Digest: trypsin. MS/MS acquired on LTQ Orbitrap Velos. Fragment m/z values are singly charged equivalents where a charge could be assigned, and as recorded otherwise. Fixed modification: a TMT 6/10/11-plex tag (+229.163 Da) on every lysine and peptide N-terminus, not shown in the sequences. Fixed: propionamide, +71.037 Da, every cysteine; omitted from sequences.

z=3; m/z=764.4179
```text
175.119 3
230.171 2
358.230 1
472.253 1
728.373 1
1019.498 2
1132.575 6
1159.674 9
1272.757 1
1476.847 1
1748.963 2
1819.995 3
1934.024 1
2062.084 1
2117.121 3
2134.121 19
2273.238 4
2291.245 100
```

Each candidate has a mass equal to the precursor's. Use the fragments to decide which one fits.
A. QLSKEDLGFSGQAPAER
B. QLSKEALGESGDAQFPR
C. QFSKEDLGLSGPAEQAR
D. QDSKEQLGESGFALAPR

A = QLSKEDLGFSGQAPAER. Matched fragment ions of the b and y series: 13 for A, 4 for B, 6 for C and 4 for D.

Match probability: 99%
Peak assignments: y1 = 175.119 | y4 = 472.253 | y7 = 728.373 | y10 = 1019.498 | y11 = 1132.575 | y16 = 1934.024 | b1 = 358.230 | b6 = 1159.674 | b7 = 1272.757 | b9 = 1476.847 | b12 = 1748.963 | b13 = 1819.995 | b16 = 2117.121 | precursor = 2291.245 | whole tag = 230.171